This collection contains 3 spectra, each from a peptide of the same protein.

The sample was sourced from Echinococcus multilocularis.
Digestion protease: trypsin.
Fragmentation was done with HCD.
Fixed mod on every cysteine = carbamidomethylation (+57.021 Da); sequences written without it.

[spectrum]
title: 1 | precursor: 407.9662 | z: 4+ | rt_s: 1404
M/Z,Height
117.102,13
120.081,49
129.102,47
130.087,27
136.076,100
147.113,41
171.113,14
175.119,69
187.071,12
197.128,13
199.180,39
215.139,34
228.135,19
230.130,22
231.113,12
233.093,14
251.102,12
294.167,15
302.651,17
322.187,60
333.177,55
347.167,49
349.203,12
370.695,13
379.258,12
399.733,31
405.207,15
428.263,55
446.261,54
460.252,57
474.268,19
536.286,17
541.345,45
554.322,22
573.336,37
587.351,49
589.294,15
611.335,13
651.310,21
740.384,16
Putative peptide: RHIFGESNELIGEK 99%
Fragment annotation:
- y3+, 333.177
- y4+, 446.261
- immonium F, 120.081
- y1-H2O+, 129.102
- y1+, 147.113
- y1-NH3+, 130.087
- b4+, 554.322
- b6+, 740.384
- b2+, 294.167
- b7-H2O++, 405.207
- b6++, 370.695
- b5+, 611.335
- a3+, 379.258

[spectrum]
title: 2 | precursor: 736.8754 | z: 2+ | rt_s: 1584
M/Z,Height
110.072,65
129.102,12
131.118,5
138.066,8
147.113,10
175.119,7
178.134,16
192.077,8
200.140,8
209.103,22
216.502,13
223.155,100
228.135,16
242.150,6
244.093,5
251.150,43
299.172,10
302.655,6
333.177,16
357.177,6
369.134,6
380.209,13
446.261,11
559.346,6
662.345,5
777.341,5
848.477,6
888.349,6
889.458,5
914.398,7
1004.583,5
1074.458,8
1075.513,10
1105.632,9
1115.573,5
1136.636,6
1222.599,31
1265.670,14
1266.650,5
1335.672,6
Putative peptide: HIFGESNELIGEK 99%
Fragment annotation:
- a2+, 223.155
- immonium H, 110.072
- b2+, 251.150
- y11+, 1222.599
- y3+, 333.177
- b3-H2O+, 380.209
- y1-H2O+, 129.102
- y4+, 446.261
- y1+, 147.113
- b8+, 914.398
- y5+, 559.346
- y12+, 1335.672
- internal NEL, 357.177
- internal NE, 244.093
- y8+, 889.458

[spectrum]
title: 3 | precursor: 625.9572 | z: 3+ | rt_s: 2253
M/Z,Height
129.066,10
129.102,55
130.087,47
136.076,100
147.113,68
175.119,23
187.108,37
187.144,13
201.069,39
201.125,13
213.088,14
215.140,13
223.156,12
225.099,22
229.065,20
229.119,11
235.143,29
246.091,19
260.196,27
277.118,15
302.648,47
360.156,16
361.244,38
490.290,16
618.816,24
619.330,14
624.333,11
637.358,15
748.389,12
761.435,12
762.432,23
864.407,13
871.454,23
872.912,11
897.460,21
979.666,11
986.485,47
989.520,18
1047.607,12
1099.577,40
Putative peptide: MNGSYSHIDSFFETLK 99%
Fragment annotation:
- immonium Y, 136.076
- y1+, 147.113
- y1-H2O+, 129.102
- y1-NH3+, 130.087
- y8+, 986.485
- y9+, 1099.577
- y3+, 361.244
- y2+, 260.196
- y10++, 618.816
- y7+, 871.454
- internal SH, 225.099
- b2-NH3+, 229.065
- b2+, 246.091
- y4+, 490.290
- internal FE, 277.118
- y5+, 637.358
- y15-NH3++, 864.407
- internal ID-CO, 201.125
- internal TL-CO, 187.144
- internal TL, 215.140
- internal ID, 229.119
- y15++, 872.912

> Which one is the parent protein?
Triosephosphate isomerase (EmuJ_000416400, A0A068XX27).

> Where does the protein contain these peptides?
MNGSYSHIDSFFETLK (13-28), RHIFGESNELIGEK (98-111), HIFGESNELIGEK (99-111).

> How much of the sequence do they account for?
Sequence coverage: 30/250 residues, 12%.